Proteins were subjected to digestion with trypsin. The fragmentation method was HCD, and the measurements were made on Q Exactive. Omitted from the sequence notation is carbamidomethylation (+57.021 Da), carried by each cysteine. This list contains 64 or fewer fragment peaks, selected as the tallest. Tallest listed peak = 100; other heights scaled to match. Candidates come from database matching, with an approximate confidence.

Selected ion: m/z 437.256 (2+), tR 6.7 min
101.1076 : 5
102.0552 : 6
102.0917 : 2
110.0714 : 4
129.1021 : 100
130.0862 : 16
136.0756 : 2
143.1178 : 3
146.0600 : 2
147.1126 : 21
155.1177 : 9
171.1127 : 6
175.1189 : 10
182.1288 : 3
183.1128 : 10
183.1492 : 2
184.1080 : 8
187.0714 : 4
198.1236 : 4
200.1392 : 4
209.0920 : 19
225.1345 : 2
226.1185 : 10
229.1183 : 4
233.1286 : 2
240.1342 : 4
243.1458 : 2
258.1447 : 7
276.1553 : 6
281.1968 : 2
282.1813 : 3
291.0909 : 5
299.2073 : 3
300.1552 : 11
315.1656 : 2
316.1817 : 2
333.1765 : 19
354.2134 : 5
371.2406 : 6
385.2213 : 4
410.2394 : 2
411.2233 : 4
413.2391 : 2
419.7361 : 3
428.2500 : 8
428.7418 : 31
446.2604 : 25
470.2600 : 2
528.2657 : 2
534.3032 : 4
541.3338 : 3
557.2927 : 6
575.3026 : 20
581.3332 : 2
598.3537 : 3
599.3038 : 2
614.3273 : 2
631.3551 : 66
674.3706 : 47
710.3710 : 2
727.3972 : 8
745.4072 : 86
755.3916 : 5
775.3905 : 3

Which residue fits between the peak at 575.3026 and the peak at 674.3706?
For a gap of 99.0680, the match is valine (V), with residue mass 99.0684.

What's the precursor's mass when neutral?
In daltons, 872.497, from (m/z − 1.00728) × 2.

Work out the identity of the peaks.
y_1+ (147.1126), y_2+ (276.1553), y_3+ (333.1765), y_4+ (446.2604), y_5+ (575.3026), y_6+ (674.3706), y_7+ (745.4072), b_2+ (200.1392), b_3+ (299.2073), b_4+ (428.2500), b_5+ (541.3338), b_6+ (598.3537), b_7+ (727.3972), y_1-H2O+ (129.1021), y_1-NH3+ (130.0862), y_2-H2O+ (258.1447), y_3-H2O+ (315.1656), y_5-H2O+ (557.2927), b_2-H2O+ (182.1288), b_2-NH3+ (183.1128), b_3-H2O+ (281.1968), b_3-NH3+ (282.1813), b_4-H2O+ (410.2394), b_4-NH3+ (411.2233), b_6-NH3+ (581.3332), b_7-NH3+ (710.3710), a_1+ (101.1076), prec-NH3++ (428.7418), int(AV-CO) (143.1178), int(AV) (171.1127), int(GE) (187.0714), int(VE) (229.1183), int(AVE) (300.1552), int(AVEL) (413.2391), immonium E (102.0552)

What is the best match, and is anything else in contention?
KAVELGEK, very high